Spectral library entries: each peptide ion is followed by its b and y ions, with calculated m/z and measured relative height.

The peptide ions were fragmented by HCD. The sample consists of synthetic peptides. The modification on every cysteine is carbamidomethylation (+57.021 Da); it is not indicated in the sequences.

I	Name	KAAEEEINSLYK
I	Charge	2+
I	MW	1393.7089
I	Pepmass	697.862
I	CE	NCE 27
m/z (Th) | norm. int. | Annotation
--- | --- | ---
147.113 | 48 | y1
200.139 | 33 | b2
271.176 | 13 | b3
310.176 | 91 | y2
400.219 | 19 | b4
423.260 | 12 | y3
443.219 | 6 | b8^2+
486.735 | 16 | b9^2+
510.292 | 16 | y4
529.262 | 16 | b5
543.277 | 1 | b10^2+
598.296 | 3 | y10^2+
624.335 | 28 | y5
624.809 | 3 | b11^2+
658.304 | 16 | b6
737.419 | 27 | y6
771.388 | 16 | b7
866.462 | 37 | y7
885.431 | 10 | b8
972.463 | 25 | b9
995.504 | 49 | y8
1085.547 | 61 | b10
1124.547 | 34 | y9
1195.584 | 96 | y10
1248.611 | 34 | b11
1266.621 | 100 | y11

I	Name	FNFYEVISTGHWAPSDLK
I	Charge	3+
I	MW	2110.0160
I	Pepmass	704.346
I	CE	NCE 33
m/z (Th) | norm. int. | Annotation
--- | --- | ---
147.113 | 23 | y1
260.197 | 51 | y2
262.119 | 100 | b2
375.224 | 4 | y3
409.187 | 17 | b3
462.256 | 5 | y4
477.246 | 5 | y8^2+
505.756 | 2 | y9^2+
556.280 | 5 | y10^2+
559.309 | 52 | y5
599.796 | 16 | y11^2+
630.346 | 27 | y6
656.338 | 19 | y12^2+
701.293 | 1 | b5
705.872 | 16 | y13^2+
770.394 | 18 | y14^2+
816.425 | 20 | y7
851.925 | 14 | y15^2+
925.460 | 6 | y16^2+
953.484 | 9 | y8
982.481 | 5 | y17^2+
1010.505 | 12 | y9
1111.553 | 9 | y10
1198.585 | 27 | y11
1311.669 | 11 | y12
1410.738 | 3 | y13

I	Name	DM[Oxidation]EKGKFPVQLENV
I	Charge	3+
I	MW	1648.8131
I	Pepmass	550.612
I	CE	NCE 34
m/z (Th) | norm. int. | Annotation
--- | --- | ---
118.086 | 100 | y1
232.129 | 21 | y2
263.070 | 32 | b2
289.118 | 5 | b5^2+
392.112 | 16 | b3
426.700 | 7 | b7^2+
475.226 | 9 | b8^2+
524.760 | 27 | b9^2+
577.229 | 3 | b5
588.790 | 41 | b10^2+
645.332 | 32 | b11^2+
705.324 | 7 | b6
709.853 | 21 | b12^2+
766.874 | 14 | b13^2+
852.392 | 13 | b7
1048.513 | 5 | b9

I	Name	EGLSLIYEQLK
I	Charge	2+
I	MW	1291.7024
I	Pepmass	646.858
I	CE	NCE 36
m/z (Th) | norm. int. | Annotation
--- | --- | ---
147.113 | 18 | y1
187.071 | 61 | b2
260.197 | 23 | y2
300.155 | 16 | b3
387.187 | 9 | b4
388.255 | 28 | y3
397.226 | 2 | y6^2+
500.271 | 7 | b5
517.298 | 36 | y4
680.361 | 100 | y5
776.419 | 3 | b7
793.445 | 80 | y6
906.529 | 25 | y7
993.562 | 41 | y8
1106.646 | 3 | y9
1163.667 | 2 | y10

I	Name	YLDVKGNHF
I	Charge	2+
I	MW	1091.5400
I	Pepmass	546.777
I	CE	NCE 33
m/z (Th) | norm. int. | Annotation
--- | --- | ---
166.086 | 100 | y1
277.155 | 50 | b2
303.145 | 38 | y2
392.182 | 50 | b3
408.704 | 25 | y7^2+
417.188 | 12 | y3
464.238 | 38 | b8^2+
465.246 | 25 | y8^2+
602.305 | 50 | y5
701.373 | 62 | y6
816.400 | 100 | y7
929.484 | 25 | y8

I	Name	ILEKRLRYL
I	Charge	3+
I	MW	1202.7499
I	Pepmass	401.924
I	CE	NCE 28
m/z (Th) | norm. int. | Annotation
--- | --- | ---
227.175 | 1 | b2
424.777 | 13 | y6^2+
489.298 | 45 | y7^2+
545.840 | 100 | y8^2+

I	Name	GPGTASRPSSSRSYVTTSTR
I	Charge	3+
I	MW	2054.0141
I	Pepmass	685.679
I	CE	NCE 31
m/z (Th) | norm. int. | Annotation
--- | --- | ---
155.081 | 35 | b2
175.119 | 74 | y1
212.103 | 17 | b3
276.167 | 9 | y2
313.151 | 13 | b4
384.188 | 9 | b5
464.246 | 9 | y4
535.783 | 9 | y9^2+
565.294 | 35 | y5
571.289 | 74 | b12^2+
614.805 | 17 | b13^2+
627.321 | 26 | b7
664.362 | 39 | y6
696.337 | 13 | b14^2+
714.857 | 100 | y13^2+
745.871 | 13 | b15^2+
827.426 | 17 | y7
846.919 | 22 | b17^2+
890.435 | 26 | b18^2+
914.458 | 61 | y8
940.958 | 52 | b19^2+
950.977 | 13 | y18^2+

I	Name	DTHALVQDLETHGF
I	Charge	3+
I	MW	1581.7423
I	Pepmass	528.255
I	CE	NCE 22
m/z (Th) | norm. int. | Annotation
--- | --- | ---
166.086 | 17 | y1
217.082 | 3 | b2
223.108 | 4 | y2
295.632 | 2 | y5^2+
319.169 | 15 | b6^2+
352.174 | 22 | y6^2+
354.141 | 1 | b3
360.167 | 9 | y3
383.198 | 45 | b7^2+
409.688 | 9 | y7^2+
425.178 | 10 | b4
440.712 | 52 | b8^2+
461.214 | 38 | y4
473.717 | 28 | y8^2+
497.254 | 21 | b9^2+
523.251 | 5 | y9^2+
538.262 | 53 | b5
561.775 | 5 | b10^2+
590.257 | 100 | y5
637.330 | 74 | b6
703.341 | 33 | y6
709.339 | 3 | b13^2+
765.389 | 13 | b7
818.368 | 85 | y7
880.416 | 54 | b8
946.427 | 7 | y8
993.500 | 2 | b9

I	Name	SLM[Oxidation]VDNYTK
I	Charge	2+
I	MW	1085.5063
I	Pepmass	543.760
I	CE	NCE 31
m/z (Th) | norm. int. | Annotation
--- | --- | ---
147.113 | 15 | y1
201.123 | 41 | b2
248.160 | 18 | y2
348.159 | 18 | b3
411.224 | 11 | y3
443.702 | 21 | y7^2+
447.227 | 1 | b4
500.244 | 9 | y8^2+
525.267 | 25 | y4
640.294 | 56 | y5
676.297 | 3 | b6
739.362 | 83 | y6
886.398 | 100 | y7

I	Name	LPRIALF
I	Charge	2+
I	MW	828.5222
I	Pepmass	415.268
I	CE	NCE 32
m/z (Th) | norm. int. | Annotation
--- | --- | ---
166.086 | 69 | y1
240.668 | 2 | b4^2+
276.187 | 6 | b5^2+
279.170 | 6 | y2
358.726 | 2 | y6^2+
367.245 | 12 | b3
480.329 | 10 | b4
551.366 | 100 | b5
619.393 | 8 | y5
664.450 | 41 | b6
716.445 | 53 | y6

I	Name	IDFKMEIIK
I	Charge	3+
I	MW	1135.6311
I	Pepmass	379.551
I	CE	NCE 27
m/z (Th) | norm. int. | Annotation
--- | --- | ---
147.113 | 57 | y1
229.118 | 13 | b2
260.197 | 28 | y2
373.281 | 14 | y3
376.187 | 1 | b3
381.233 | 37 | y6^2+
454.767 | 94 | y7^2+
502.324 | 12 | y4
504.282 | 8 | b4
512.281 | 97 | y8^2+
633.364 | 100 | y5
761.459 | 57 | y6
764.365 | 29 | b6
877.449 | 8 | b7
908.527 | 1 | y7